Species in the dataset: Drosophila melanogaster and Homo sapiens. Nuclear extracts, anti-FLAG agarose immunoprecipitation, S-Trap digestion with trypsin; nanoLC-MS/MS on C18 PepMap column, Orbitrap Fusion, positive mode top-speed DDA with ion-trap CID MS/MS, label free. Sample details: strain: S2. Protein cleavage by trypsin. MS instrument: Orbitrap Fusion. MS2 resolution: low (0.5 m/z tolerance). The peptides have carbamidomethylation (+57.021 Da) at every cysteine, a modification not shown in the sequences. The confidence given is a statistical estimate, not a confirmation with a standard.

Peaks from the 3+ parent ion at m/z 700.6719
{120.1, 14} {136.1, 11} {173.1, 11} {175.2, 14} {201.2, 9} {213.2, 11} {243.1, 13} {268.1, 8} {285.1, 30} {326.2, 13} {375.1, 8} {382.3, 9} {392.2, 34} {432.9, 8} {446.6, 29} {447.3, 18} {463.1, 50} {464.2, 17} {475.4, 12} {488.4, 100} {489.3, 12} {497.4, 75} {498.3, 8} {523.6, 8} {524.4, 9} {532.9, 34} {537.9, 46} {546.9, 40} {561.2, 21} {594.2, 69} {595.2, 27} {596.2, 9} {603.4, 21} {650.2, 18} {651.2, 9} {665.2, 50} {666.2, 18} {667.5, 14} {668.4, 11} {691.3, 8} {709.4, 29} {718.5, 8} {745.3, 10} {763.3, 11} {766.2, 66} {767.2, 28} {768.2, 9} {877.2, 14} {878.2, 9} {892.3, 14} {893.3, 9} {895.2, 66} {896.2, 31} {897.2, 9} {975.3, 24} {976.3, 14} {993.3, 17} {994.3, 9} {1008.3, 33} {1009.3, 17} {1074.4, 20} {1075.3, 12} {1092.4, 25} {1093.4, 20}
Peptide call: FHIDHLETVIETAMAGCR, 99%
Monoisotopic mass: 2098.9928 Da | Precursor error: +0.5 ppm | Explained intensity: 73% | Cleavages seen: 13 of 17 | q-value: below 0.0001 | Taxon: Drosophila melanogaster | Precursor neutral mass: 2098.994 Da | Order not shown by the fragments: F1-H2, I3-H5, G16-C17
Peak labels:
175.2  y1
392.2  y3
463.1  y4
594.2  y5
665.2  y6
766.2  y7
895.2  y8
1008.3  y9
285.1  b2
650.2  b5
763.3  b6
382.3  b6++
892.3  b7
446.6  b7++
993.3  b8
497.4  b8++
1092.4  b9
546.9  b9++
603.4  b10++
718.5  b12++
877.2  y8-H2O
268.1  b2-NH3
975.3  b8-H2O
1074.4  b9-H2O
537.9  b9-H2O++
709.4  b12-H2O++
464.2  y4 13C
595.2  y5 13C
651.2  b5 13C
666.2  y6 13C
767.2  y7 13C
878.2  y8-H2O 13C
893.3  b7 13C
896.2  y8 13C
976.3  b8-H2O 13C
994.3  b8 13C
1009.3  y9 13C
1075.3  b9-H2O 13C
1093.4  b9 13C